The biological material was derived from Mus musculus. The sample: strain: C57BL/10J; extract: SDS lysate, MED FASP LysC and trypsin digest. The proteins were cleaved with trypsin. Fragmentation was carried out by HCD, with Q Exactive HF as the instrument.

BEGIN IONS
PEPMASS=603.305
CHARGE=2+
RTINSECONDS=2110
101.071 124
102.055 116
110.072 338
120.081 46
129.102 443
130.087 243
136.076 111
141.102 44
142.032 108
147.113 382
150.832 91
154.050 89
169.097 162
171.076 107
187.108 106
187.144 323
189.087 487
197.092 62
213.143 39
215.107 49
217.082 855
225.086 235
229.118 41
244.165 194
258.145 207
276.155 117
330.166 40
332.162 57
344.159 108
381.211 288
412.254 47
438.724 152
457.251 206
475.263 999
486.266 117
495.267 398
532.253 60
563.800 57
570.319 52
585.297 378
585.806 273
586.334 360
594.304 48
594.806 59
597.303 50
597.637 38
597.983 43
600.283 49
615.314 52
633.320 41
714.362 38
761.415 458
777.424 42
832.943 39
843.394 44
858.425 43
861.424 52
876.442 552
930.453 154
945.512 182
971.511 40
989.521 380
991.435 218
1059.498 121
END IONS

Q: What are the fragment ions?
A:
147.113 y1
276.155 y2
761.415 y6
381.211 y6++
876.442 y7
438.724 y7++
989.521 y8
495.267 y8++
217.082 b2
330.166 b3
930.453 b8
1059.498 b9
129.102 y1-H2O
130.087 y1-NH3
258.145 y2-H2O
858.425 y7-H2O
971.511 y8-H2O
486.266 y8-H2O++
189.087 a2
594.304 precursor-H2O++
229.118 int(LN(deam))
102.055 immonium E
594.806 precursor-H2O++ isotope

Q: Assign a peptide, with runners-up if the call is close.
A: SELN(deam)SRLEEK
Probability: 99%
Other candidates: -

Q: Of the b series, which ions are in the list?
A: b2, b3, b8 and b9.